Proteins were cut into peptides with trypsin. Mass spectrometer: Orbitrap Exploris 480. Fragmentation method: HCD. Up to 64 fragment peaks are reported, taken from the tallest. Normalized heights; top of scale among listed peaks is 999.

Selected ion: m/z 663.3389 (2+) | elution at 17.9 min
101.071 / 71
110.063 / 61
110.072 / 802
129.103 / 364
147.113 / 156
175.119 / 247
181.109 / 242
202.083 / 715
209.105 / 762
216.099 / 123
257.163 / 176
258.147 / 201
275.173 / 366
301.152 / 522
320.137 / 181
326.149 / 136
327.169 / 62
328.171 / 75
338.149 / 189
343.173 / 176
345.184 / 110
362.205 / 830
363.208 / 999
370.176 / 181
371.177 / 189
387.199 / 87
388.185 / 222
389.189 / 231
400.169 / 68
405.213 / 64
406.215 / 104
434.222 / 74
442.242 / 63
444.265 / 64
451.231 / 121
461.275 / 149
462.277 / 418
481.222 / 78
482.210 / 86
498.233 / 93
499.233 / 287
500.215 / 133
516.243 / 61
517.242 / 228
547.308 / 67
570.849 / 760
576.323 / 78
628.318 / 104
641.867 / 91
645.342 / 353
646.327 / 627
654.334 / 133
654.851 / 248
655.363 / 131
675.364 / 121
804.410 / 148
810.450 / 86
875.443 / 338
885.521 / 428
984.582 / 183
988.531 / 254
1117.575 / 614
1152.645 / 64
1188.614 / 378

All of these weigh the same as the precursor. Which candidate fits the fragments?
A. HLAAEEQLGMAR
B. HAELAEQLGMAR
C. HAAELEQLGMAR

Option B. Matched b and y ions per candidate: 6 for A, 12 for B and 8 for C.

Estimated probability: 0.99
Peak identities:
immonium H 110.07
b2 209.11
y10 1117.58
y11 1188.61
y8 875.44
y9 988.53
y1 175.12
a2 181.11
b3 338.15
b3-H2O 320.14
y7 804.41
p-H2O++ 654.33
y6 675.36
b4 451.23
y4 434.22
immonium Q 101.07
y5 547.31
Looks chimeric with: ADRVPSLALGTAR [z=2] - b3 343.17, b4 442.24, b8 810.45, y9 885.52, b12 1152.65